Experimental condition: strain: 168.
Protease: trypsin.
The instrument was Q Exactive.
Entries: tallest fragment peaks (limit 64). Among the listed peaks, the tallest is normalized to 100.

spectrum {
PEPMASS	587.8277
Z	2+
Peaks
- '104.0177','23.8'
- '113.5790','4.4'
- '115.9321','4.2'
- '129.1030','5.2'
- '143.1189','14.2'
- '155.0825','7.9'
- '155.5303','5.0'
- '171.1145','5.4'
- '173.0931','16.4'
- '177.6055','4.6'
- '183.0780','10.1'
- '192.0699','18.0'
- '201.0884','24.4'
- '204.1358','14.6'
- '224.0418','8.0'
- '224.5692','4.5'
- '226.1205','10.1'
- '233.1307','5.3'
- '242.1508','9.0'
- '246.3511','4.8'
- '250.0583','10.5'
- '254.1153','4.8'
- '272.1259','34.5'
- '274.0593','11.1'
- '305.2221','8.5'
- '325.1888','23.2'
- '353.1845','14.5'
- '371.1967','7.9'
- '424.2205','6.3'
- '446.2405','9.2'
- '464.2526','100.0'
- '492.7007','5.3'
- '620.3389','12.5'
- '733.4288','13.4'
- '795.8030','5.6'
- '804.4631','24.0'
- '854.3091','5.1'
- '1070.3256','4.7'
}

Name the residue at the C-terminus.
Lysine (K).

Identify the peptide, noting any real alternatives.
1. EAAVALGVPYGK (firm)

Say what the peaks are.
204.14: y2; 464.25: y4; 620.34: y6; 733.43: y7; 804.46: y8; 201.09: b2; 272.13: b3; 371.20: b4; 129.10: y1-H2O; 446.24: y4-H2O; 183.08: b2-H2O; 254.12: b3-H2O; 353.18: b4-H2O; 424.22: b5-H2O; 173.09: a2; 143.12: internal AV-CO; 171.11: internal AV; 242.15: internal AAV

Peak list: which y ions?
y2, y4, y6, y7 and y8.

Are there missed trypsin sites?
Missed cleavages: none.

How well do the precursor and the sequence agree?
By calculation the m/z is 587.8270, which means an error of +1.3 ppm.

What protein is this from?
Arginine transport system permease protein ArtQ (artQ, P54536), residues 121 to 132.